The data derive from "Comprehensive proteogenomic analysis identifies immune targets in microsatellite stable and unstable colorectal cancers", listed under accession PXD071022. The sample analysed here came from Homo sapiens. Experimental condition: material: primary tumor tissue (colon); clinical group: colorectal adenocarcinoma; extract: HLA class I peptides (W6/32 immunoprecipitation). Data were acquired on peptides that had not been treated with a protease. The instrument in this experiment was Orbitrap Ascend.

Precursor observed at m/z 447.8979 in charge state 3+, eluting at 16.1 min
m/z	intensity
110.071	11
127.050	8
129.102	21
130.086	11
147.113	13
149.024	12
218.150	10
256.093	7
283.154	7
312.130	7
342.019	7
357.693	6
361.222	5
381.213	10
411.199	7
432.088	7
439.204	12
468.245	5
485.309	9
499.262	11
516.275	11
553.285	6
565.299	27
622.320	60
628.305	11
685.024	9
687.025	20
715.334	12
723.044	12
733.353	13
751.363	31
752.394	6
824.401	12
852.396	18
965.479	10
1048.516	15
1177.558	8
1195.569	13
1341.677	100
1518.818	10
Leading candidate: RVNEESHLTEK (prob. 0.99)
Elemental formula: C55H92N18O21
Monoisotopic mass: 1340.6684 Da
Error: +2.6 ppm
Share of listed intensity explained: 46%
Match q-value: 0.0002
Protein: Protein kintoun (DNAAF2, Q9NVR5)
Location: 685-695
Protein's organism: Homo sapiens
Measured neutral mass: 1340.672 Da
Stretches of unproven order: R1-E4, T9-E10
Identified fragments: Imm-H (110.071), y1-H2O (129.102), y1-NH3 (130.086), y1 (147.113), y6++ (357.693), b4 (499.262), b5 (628.305), b6 (715.334), a7 (824.401), b7 (852.396), b8 (965.479), b9-H2O (1048.516), b10-H2O (1177.558), b10 (1195.569), p (1341.677)